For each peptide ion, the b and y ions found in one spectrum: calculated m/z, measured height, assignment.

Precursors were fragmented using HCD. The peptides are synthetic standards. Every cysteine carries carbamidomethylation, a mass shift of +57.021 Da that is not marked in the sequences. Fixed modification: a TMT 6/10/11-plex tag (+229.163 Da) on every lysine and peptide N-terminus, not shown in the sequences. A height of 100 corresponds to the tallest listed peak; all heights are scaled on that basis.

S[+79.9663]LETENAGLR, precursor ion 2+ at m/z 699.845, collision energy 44
```
175.119=100 "y1"
288.203=8 "y2"
345.224=12 "y3"
397.169=12 "b1"
416.262=16 "y4"
530.305=29 "y5"
639.295=5 "b3"
659.347=8 "y6"
740.343=1 "b4"
760.395=18 "y7"
869.385=2 "b5"
889.437=6 "y8"
1002.521=4 "y9"
```

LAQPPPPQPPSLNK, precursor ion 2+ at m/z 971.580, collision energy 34
```
343.254=20 "b1"
376.276=9 "y1"
414.291=36 "b2"
490.319=6 "y2"
542.350=100 "b3"
555.329=2 "y8 2+"
603.403=2 "y3"
603.856=42 "y9 2+"
639.403=13 "b4"
652.382=18 "y10 2+"
690.435=3 "y4"
700.909=47 "y11 2+"
736.456=3 "b5"
787.488=8 "y5"
884.540=60 "y6"
1012.599=2 "y7"
1058.620=5 "b8"
1109.652=10 "y8"
1206.704=23 "y9"
1303.757=12 "y10"
1400.810=13 "y11"
```

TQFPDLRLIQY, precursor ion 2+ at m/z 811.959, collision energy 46
```
182.081=8 "y1"
310.140=8 "y2"
331.218=47 "b1"
459.276=95 "b2"
544.309=8 "b7 2+"
606.345=75 "b3"
692.409=7 "y5"
703.398=5 "b4"
805.493=100 "y6"
818.425=88 "b5"
931.509=14 "b6"
1017.573=12 "y8"
1164.641=5 "y9"
```

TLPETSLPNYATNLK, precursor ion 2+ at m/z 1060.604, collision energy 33
```
331.218=68 "b1"
376.276=37 "y1"
444.302=100 "b2"
489.360=16 "y2"
541.355=1 "b3"
575.327=2 "y8 2+"
603.403=17 "y3"
670.397=17 "b4"
704.450=20 "y4"
771.445=12 "b5"
775.488=16 "y5"
838.956=4 "y13 2+"
858.477=27 "b6"
895.498=2 "y14 2+"
938.551=7 "y6"
971.561=36 "b7"
1052.594=12 "y7"
1149.646=69 "y8"
1182.657=5 "b9"
1262.731=6 "y9"
1345.720=3 "b10"
1349.763=6 "y10"
1416.757=3 "b11"
1450.810=5 "y11"
1517.805=1 "b12"
1579.853=1 "y12"
1631.848=1 "b13"
1676.906=13 "y13"
1789.990=1 "y14"
```

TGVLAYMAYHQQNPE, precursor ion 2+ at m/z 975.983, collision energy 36
```
245.113=46 "y2"
331.218=14 "b1"
359.156=11 "y3"
388.239=14 "b2"
487.308=38 "b3"
600.392=42 "b4"
668.850=36 "b10 2+"
671.429=69 "b5"
732.879=64 "b11 2+"
752.332=7 "y6"
796.908=23 "b12 2+"
834.492=77 "b6"
853.930=17 "b13 2+"
902.456=4 "b14 2+"
965.533=58 "b7"
1036.570=100 "b8"
1199.633=63 "b9"
1336.692=6 "b10"
1464.751=2 "b11"
```

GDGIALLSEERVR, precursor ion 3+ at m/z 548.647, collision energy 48
```
175.119=43 "y1"
215.648=12 "y3 2+"
274.187=17 "y2"
280.169=14 "y4 2+"
287.192=11 "b1"
344.690=2 "y5 2+"
388.206=7 "y6 2+"
402.219=39 "b2"
430.288=6 "y3"
444.749=3 "y7 2+"
459.240=96 "b3"
501.291=3 "y8 2+"
536.809=4 "y9 2+"
572.324=100 "b4"
621.862=6 "y11 2+"
643.361=88 "b5"
679.375=1 "y12 2+"
685.878=1 "b11 2+"
688.374=2 "y5"
756.445=13 "b6"
775.406=9 "y6"
869.529=2 "b7"
888.490=4 "y7"
1001.574=1 "y8"
1072.611=3 "y9"
```

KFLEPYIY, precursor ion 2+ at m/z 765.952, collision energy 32
```
182.081=2 "y1"
295.165=7 "y2"
488.815=47 "b4 2+"
537.342=38 "b5 2+"
555.281=8 "y4"
587.428=5 "b1"
618.873=100 "b6 2+"
675.415=44 "b7 2+"
734.497=4 "b2"
847.581=9 "b3"
976.623=36 "b4"
1073.676=1 "b5"
1236.739=10 "b6"
```

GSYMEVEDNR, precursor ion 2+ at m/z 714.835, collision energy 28
```
175.119=6 "y1"
287.192=3 "b1"
289.162=100 "y2"
374.224=3 "b2"
404.189=7 "y3"
533.231=1 "y4"
537.287=4 "b3"
632.300=8 "y5"
668.328=6 "b4"
761.342=1 "y6"
797.370=15 "b5"
892.383=2 "y7"
896.439=9 "b6"
1025.481=9 "b7"
1055.446=2 "y8"
1140.508=55 "b8"
1142.478=2 "y9"
1254.551=4 "b9"
```